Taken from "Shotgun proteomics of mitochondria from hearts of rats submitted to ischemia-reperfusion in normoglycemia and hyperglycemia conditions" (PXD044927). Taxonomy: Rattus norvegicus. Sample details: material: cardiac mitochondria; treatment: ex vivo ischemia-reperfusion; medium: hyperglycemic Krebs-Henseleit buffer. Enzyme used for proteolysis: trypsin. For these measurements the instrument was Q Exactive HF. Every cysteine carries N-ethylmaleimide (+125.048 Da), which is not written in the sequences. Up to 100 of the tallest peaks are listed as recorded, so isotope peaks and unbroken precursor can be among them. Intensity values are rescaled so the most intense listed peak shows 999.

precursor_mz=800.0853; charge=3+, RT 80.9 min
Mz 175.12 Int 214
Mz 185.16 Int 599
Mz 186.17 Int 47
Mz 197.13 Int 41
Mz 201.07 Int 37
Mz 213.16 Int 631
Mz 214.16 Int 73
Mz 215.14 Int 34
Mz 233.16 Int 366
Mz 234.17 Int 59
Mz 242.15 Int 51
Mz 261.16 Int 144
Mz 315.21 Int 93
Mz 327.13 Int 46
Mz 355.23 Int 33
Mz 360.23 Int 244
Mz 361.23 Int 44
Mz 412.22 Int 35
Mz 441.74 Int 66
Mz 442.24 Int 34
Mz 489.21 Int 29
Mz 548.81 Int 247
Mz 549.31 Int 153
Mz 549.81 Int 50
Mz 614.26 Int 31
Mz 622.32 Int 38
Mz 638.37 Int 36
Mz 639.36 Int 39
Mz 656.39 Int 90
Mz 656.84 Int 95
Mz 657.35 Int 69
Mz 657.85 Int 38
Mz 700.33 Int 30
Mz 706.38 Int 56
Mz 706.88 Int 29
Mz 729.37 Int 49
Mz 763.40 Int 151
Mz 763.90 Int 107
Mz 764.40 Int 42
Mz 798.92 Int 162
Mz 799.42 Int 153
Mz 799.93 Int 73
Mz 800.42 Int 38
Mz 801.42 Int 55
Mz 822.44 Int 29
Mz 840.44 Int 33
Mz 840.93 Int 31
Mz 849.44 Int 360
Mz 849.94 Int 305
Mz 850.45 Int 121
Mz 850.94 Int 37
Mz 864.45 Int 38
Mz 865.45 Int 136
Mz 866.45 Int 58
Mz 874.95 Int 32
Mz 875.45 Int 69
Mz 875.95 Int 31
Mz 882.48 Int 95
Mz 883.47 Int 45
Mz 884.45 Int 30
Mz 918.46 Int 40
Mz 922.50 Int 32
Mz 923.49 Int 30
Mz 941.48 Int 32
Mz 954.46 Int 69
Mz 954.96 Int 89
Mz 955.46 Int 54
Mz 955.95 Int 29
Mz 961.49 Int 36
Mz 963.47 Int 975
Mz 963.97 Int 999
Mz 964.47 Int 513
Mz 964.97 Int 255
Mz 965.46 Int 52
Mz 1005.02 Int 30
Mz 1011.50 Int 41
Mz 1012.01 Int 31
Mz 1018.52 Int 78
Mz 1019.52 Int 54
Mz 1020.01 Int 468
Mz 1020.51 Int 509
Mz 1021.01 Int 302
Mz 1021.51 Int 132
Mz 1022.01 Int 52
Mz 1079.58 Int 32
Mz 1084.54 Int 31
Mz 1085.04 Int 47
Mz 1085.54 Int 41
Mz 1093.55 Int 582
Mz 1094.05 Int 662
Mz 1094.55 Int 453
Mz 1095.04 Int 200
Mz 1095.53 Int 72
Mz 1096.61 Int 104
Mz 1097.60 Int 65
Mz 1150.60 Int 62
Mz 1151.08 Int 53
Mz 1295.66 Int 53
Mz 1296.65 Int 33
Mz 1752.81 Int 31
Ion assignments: 175.12: y(1), 656.39: y(5), 882.48: y(7), 441.74: y(7)++, 1096.61: y(9), 548.81: y(9)++, 656.84: y(11)++, 706.38: y(12)++, 763.40: y(13)++, 849.44: y(15)++, 963.47: y(16)++, 1020.01: y(17)++, 1093.55: y(18)++, 729.37: y(18)+++, 213.16: b(2), 360.23: b(3), 638.37: y(5)-H2O, 639.36: y(5)-NH3, 865.45: y(7)-NH3, 1079.58: y(9)-NH3, 1295.66: y(11)-NH3, 840.44: y(15)-H2O++, 954.46: y(16)-H2O++, 954.96: y(16)-NH3++, 1011.50: y(17)-NH3++, 1084.54: y(18)-H2O++, 1085.04: y(18)-NH3++, 185.16: a(2), 197.13: internal TI-H2O, 215.14: internal TI, 233.16: internal LF-CO, 261.16: internal LF, 489.21: internal FIC, 186.17: a(2) 13C, 214.16: b(2) 13C, 234.17: internal LF-CO 13C, 361.23: b(3) 13C, 442.24: y(7)++ 13C, 549.31: y(9)++ 13C, 549.81: y(9)++ 13C2, 657.35: y(11)++ 13C, 657.85: y(11)++ 13C2, 706.88: y(12)++ 13C, 763.90: y(13)++ 13C, 764.40: y(13)++ 13C2, 840.93: y(15)-H2O++ 13C, 849.94: y(15)++ 13C, 850.45: y(15)++ 13C2, 850.94: y(15)++ 13C3, 866.45: y(7)-NH3 13C, 955.46: y(16)-NH3++ 13C, 963.97: y(16)++ 13C, 964.47: y(16)++ 13C2, 964.97: y(16)++ 13C3, 1012.01: y(17)-NH3++ 13C, 1020.51: y(17)++ 13C, 1021.01: y(17)++ 13C2, 1021.51: y(17)++ 13C3, 1085.54: y(18)-NH3++ 13C, 1094.05: y(18)++ 13C, 1094.55: y(18)++ 13C2, 1095.04: y(18)++ 13C3, 1097.60: y(9) 13C, 1296.65: y(11)-NH3 13C
Call: VLFICTANVTDTIPEPLRDR [0.99]
Precursor mass error: -0.9 ppm; Matched intensity: 87%; Backbone bonds with an ion: 11 of 19; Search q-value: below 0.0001; Protein: Lon protease homolog, mitochondrial (Lonp1, Q924S5); Location: 623-642; Taxon: Rattus norvegicus; Neutral mass: 2397.234 Da; Order not shown by the fragments: V1-L2, T6-A7, T10-D11, T12-I13, P14-E15, P16-D19